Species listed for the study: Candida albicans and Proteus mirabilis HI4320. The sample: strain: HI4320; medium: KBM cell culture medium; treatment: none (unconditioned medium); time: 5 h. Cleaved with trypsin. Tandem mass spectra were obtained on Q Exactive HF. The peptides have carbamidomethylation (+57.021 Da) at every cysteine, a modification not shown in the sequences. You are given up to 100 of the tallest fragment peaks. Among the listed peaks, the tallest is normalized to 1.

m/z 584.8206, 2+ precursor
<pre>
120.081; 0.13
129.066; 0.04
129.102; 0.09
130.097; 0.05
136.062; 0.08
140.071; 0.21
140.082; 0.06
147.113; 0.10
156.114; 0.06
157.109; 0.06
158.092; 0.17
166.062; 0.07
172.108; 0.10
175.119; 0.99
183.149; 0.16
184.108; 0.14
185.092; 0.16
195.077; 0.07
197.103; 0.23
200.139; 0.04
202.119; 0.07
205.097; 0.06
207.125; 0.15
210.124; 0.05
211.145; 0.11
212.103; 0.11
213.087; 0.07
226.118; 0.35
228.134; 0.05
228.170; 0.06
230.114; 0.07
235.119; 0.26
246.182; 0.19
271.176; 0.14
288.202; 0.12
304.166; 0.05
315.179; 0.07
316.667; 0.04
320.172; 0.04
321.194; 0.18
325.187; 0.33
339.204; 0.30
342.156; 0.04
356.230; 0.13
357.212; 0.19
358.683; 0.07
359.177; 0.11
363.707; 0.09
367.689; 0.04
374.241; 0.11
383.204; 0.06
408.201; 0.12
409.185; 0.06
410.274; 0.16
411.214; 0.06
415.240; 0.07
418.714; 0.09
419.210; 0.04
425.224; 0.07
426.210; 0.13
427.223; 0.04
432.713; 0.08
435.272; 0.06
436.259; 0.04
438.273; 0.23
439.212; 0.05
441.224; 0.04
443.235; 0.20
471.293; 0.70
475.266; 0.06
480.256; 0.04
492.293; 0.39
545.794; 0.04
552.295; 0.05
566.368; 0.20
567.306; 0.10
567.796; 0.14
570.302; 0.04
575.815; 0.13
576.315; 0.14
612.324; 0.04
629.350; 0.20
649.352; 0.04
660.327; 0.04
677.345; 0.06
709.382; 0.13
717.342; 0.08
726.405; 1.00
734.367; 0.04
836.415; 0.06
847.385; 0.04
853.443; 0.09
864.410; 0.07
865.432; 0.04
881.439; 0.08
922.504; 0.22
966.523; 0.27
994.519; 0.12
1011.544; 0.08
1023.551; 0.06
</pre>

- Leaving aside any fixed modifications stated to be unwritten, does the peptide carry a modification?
  Negative.

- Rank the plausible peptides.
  {"QTGRPHGFLR": "99%"}

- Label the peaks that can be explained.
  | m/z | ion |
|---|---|
| 175.119 | y1 |
| 288.202 | y2 |
| 435.272 | y3 |
| 492.293 | y4 |
| 629.350 | y5 |
| 315.179 | y5++ |
| 726.405 | y6 |
| 363.707 | y6++ |
| 230.114 | b2 |
| 443.235 | b4 |
| 677.345 | b6 |
| 734.367 | b7 |
| 367.689 | b7++ |
| 881.439 | b8 |
| 441.224 | b8++ |
| 994.519 | b9 |
| 157.109 | y1-H2O |
| 158.092 | y1-NH3 |
| 271.176 | y2-NH3 |
| 475.266 | y4-NH3 |
| 612.324 | y5-NH3 |
| 709.382 | y6-NH3 |
| 922.504 | y8-NH3 |
| 1023.551 | y9-NH3 |
| 212.103 | b2-H2O |
| 213.087 | b2-NH3 |
| 425.224 | b4-H2O |
| 426.210 | b4-NH3 |
| 660.327 | b6-NH3 |
| 717.342 | b7-NH3 |
| 358.683 | b7-H2O++ |
| 359.177 | b7-NH3++ |
| 864.410 | b8-NH3 |
| 432.713 | b8-NH3++ |
| 202.119 | a2 |
| 415.240 | a4 |
| 649.352 | a6 |
| 853.443 | a8 |
| 966.523 | a9 |
| 575.815 | parent-H2O++ |
| 576.315 | parent-NH3++ |
| 205.097 | internal GF |
| 207.125 | internal PH-CO |
| 235.119 | internal PH |
| 342.156 | internal HGF |
| 439.212 | internal PHGF |
| 552.295 | internal PHGFL |
| 120.081 | imm. F |

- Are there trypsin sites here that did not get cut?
  None present.